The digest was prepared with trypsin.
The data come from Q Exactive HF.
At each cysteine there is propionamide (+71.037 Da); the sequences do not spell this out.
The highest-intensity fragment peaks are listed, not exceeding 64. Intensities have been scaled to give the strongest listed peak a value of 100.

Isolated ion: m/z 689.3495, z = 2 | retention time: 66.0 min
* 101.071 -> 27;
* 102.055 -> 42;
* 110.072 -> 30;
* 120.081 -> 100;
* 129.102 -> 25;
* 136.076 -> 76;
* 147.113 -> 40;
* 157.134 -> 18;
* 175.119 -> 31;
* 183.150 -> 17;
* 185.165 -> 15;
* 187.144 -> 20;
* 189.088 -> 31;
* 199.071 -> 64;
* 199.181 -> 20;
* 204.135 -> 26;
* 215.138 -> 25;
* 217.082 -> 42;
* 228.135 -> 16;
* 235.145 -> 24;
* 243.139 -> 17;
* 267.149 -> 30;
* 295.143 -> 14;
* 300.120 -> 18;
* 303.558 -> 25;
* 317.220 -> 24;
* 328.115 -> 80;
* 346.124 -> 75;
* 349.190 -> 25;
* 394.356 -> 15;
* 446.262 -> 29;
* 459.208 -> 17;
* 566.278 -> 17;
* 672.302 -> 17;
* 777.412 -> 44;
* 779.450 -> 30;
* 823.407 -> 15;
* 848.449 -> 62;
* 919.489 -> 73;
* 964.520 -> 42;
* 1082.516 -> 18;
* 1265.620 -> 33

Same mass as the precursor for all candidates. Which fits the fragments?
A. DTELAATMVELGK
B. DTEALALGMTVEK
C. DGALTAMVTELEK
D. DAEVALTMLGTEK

A fits best. Ion matches (b and y): 10 for A, 5 for B, 1 for C and 1 for D.

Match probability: 99%
Peaks accounted for:
  147.113 y1 +K
  204.135 y2 +G
  317.220 y3 +L
  446.262 y4 +E
  777.412 y7 +TMV
  848.449 y8 +A
  919.489 y9 +A
  217.082 b2 +DT
  346.124 b3 +E
  459.208 b4 +L
  129.102 y1-H2O
  199.071 b2-H2O
  328.115 b3-H2O
  189.088 a2
  102.055 E immonium